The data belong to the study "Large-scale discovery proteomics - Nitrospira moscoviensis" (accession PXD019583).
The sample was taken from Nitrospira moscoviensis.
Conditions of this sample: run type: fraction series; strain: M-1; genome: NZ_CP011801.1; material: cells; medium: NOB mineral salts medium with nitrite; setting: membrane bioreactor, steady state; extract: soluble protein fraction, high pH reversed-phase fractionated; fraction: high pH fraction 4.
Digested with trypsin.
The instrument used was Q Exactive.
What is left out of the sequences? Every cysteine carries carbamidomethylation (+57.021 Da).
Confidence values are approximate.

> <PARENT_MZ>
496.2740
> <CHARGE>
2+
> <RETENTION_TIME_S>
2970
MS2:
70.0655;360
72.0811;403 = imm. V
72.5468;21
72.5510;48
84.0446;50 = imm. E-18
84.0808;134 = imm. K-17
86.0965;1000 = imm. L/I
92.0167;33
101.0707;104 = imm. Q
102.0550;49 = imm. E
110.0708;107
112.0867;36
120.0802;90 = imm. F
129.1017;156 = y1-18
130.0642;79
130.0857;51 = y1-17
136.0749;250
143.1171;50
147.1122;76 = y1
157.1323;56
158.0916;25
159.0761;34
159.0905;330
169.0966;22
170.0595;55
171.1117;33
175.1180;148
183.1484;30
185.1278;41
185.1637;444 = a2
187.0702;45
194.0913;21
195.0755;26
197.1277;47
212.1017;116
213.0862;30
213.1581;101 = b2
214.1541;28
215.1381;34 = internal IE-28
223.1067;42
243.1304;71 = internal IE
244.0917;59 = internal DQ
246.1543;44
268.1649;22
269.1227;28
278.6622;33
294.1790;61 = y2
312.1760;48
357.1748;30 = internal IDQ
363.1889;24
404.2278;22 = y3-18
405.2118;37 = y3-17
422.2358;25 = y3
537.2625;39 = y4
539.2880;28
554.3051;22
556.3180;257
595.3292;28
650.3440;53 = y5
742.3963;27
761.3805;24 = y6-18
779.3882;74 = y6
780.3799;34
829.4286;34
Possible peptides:
1. VIEIDQFK (0.99)
Molecular formula: C46H74N10O14
Error: -5.2 ppm
Intensity explained: 54%
Cleavages seen: 6 of 7
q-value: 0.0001
From protein: D-3-phosphoglycerate dehydrogenase (serA, A0A0K2GHQ9)
Observed mass: 990.533 Da